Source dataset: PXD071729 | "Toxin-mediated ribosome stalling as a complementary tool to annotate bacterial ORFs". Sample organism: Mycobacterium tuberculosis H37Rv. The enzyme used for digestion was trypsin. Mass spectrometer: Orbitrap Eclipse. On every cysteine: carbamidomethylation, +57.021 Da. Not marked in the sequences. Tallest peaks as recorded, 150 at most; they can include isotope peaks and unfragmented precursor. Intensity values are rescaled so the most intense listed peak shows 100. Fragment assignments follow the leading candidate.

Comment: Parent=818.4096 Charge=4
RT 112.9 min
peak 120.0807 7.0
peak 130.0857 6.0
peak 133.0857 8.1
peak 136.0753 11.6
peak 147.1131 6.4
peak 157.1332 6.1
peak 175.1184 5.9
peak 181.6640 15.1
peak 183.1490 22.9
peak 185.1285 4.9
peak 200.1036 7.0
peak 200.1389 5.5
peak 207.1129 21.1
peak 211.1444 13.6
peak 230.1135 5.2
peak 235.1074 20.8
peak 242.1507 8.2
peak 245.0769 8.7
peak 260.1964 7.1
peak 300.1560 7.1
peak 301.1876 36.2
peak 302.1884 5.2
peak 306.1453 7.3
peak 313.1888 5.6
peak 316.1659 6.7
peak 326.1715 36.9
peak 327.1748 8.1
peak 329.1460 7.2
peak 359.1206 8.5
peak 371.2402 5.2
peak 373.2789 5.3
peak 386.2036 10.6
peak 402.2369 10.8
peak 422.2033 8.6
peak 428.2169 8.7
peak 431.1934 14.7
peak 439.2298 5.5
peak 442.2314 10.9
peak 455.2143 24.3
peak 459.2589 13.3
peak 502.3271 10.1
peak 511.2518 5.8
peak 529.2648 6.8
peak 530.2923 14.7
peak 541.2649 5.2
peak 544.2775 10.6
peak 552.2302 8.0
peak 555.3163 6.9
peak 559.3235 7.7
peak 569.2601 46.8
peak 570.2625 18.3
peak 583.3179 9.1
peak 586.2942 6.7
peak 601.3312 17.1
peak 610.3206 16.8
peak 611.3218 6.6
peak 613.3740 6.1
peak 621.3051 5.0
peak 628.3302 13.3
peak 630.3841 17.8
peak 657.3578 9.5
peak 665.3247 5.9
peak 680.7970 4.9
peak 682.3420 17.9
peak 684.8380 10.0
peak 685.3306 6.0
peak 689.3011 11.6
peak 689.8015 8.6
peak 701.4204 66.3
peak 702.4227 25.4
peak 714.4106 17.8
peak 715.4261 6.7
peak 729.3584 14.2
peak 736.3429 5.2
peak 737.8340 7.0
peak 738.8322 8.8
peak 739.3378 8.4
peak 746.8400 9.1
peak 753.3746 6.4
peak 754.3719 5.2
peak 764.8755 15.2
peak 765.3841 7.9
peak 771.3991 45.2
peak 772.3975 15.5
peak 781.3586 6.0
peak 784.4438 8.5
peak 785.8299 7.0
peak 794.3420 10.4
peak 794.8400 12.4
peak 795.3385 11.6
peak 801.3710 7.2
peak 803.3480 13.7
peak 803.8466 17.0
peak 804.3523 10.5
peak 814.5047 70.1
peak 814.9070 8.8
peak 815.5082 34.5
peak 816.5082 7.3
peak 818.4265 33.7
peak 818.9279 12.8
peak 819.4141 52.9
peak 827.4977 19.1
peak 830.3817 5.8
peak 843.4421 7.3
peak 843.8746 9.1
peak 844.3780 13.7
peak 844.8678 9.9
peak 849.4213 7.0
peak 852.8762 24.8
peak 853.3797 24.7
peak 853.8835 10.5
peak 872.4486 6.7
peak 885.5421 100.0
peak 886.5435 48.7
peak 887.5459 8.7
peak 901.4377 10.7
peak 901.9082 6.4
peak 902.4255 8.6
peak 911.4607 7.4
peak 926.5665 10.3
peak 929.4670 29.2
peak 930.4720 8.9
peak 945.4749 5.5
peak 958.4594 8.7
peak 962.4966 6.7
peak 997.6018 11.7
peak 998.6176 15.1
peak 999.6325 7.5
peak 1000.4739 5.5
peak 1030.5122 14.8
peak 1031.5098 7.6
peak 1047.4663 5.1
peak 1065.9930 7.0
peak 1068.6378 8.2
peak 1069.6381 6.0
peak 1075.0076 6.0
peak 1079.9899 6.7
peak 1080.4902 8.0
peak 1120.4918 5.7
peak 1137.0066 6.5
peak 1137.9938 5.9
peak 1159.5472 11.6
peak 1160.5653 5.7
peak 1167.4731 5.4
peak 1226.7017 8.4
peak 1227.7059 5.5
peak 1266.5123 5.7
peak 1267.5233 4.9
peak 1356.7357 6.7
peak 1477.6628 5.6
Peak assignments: 885.5421 -> y8+; 814.5047 -> y7+; 701.4204 -> y6+; 886.5435 -> y8+ 13C; 569.2601 -> internal PIDEN; 326.1715 -> internal PID; 815.5082 -> y7+ 13C; 702.4227 -> y6+ 13C; 852.8762 -> b16++; 853.3797 -> b16++ 13C; 455.2143 -> internal PIDE; 570.2625 -> internal PIDEN 13C; 682.3420 -> internal PIDENL; 630.3841 -> y5+; 803.8466 -> b15++ 13C; 998.6176 -> y9+; 803.3480 -> b15++; 844.3780 -> b16-NH3++; 794.8400 -> b15-NH3++; 795.3385 -> b15-NH3++ 13C; 442.2314 -> internal IAQE; 804.3523 -> b15++ 13C2; 853.8835 -> b16++ 13C2; 794.3420 -> b15-H2O++; 502.3271 -> y4+; 843.8746 -> b16-H2O++; 428.2169 -> internal ENLA; 887.5459 -> y8+ 13C2; 422.2033 -> b5-NH3+; 359.1206 -> internal DEN; 327.1748 -> internal PID 13C; 1080.4902 -> b20++ 13C; 816.5082 -> y7+ 13C2; 329.1460 -> internal AQE; 260.1964 -> y2+; 120.0807 -> imm(F); 1356.7357 -> y12+; 586.2942 -> b6+; 1079.9899 -> b20++; 1137.0066 -> b21++; 147.1131 -> y1+; 130.0857 -> y1-NH3+; 313.1888 -> internal IAQ; 439.2298 -> b5+; 373.2789 -> y3+
Sequence: GGNPLFQSHM[Oxidation]W[Trp->Kynurenin]DGSAVPIDENLAIAQELLK
Confidence in the match: 35%
Lower-ranked matches: none of these [65%]
Observed mass: 3269.609 Da